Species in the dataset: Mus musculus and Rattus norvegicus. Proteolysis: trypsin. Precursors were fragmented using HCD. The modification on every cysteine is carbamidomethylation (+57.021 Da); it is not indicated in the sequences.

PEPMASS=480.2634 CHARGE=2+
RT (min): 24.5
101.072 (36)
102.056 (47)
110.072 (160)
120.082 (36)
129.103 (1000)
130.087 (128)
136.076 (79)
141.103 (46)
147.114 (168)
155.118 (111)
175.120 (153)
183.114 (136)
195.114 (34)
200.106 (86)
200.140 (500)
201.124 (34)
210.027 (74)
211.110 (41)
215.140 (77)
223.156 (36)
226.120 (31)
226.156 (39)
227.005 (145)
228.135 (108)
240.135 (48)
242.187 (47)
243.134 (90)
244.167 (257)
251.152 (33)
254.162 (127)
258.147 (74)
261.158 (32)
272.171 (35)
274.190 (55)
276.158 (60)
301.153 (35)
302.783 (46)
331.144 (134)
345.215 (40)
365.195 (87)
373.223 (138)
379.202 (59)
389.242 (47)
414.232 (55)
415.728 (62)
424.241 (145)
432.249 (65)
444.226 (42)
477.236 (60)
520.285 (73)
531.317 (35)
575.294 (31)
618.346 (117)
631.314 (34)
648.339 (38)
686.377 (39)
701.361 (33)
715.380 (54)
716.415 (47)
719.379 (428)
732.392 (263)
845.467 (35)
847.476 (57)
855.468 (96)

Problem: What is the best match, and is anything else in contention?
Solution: NLNSVSTPK [0.99]

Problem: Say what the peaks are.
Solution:
y1-H2O 129.103
y1-NH3 130.087
y1 147.114
a2 200.140
b2-NH3 211.110
y2-H2O 226.156
b2 228.135
y2 244.167
int(NSV) 301.153
y3 345.215
y4-H2O 414.232
y4 432.249
y5 531.317
y6 618.346
y7 732.392
Likely also present: LKAQMIEK (2+, m/z 480.78): b2 242.187, y2 276.158, y3 389.242, y4 520.285, y5 648.339, y6 719.379, y7 847.476